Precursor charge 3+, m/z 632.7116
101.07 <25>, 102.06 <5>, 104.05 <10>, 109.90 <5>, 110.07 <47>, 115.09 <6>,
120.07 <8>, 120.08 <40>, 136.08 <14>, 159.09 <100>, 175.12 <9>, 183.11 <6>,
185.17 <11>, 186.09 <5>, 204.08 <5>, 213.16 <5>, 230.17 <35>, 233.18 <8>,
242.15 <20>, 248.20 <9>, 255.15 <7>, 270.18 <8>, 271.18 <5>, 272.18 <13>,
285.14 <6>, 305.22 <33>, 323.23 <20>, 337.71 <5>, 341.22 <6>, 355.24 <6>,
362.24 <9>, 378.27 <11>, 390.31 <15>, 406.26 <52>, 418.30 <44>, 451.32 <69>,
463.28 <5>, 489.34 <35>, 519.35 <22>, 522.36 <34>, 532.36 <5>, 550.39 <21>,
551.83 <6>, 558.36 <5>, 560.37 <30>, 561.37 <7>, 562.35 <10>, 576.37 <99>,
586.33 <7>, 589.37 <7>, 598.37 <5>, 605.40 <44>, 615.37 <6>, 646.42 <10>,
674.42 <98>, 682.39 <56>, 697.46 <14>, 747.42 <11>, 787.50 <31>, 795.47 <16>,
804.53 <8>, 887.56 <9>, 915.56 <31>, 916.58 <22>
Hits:
- [+304.2071]-IAANLQWIC[+57.0215]AK[+304.2071], 90%
PTMs: a TMTpro tag on the N-terminus, carbamidomethylation on C9 and a TMTpro tag on K11
Monoisotopic mass: 1895.0948 Da
Precursor error: +9.6 ppm
Matched intensity: 48%
From protein: Calmodulin-regulated spectrin-associated protein 1 (Camsap1, A2AHC3)
Location: 38-48
Organism: Mus musculus
Measured neutral mass: 1895.113 Da
Ions assigned:
immonium Q 101.07
immonium W 159.09
internal-AN 186.09
internal-LQ 242.15
whole tag 305.22
a1 390.31
b1 418.30
y1 451.32
b2 489.34
y2 522.36
b3 560.37
b4 674.42
y3 682.39
b5 787.50
y4 795.47
b6 915.56

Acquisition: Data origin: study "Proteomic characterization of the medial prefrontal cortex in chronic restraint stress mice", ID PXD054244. Species: Mus musculus. Conditions of this sample: material: medial prefrontal cortex. For digestion, trypsin was used. Spectra were acquired on Orbitrap Fusion Lumos.